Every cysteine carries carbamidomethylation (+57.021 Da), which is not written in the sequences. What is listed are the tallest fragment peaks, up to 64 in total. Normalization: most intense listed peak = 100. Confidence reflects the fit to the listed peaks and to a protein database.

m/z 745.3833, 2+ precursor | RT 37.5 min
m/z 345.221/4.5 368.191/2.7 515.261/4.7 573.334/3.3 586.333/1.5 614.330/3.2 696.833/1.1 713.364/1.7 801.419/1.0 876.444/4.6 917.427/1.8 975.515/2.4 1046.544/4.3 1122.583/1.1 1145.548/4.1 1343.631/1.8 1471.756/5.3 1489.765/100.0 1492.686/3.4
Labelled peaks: {"y3 +IGR": 345.22, "y5 +ID": 573.33, "y8 +TSD": 876.44, "y9 +V": 975.52, "y10 +F": 1122.58, "b4": 368.19, "b5 +F": 515.26, "b6 +V": 614.33, "b9 +TSD": 917.43, "b11 +ID": 1145.55, "a6": 586.33, "parent": 1489.77}
Proposed peptide: QT(-18.01)GVFVTSDIDIGR (35%)

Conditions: The biological material was derived from Caulobacter vibrioides NA1000. The sample: strain: NA1000; material: whole cells. Protease for the digest: trypsin. Acquired on timsTOF Pro.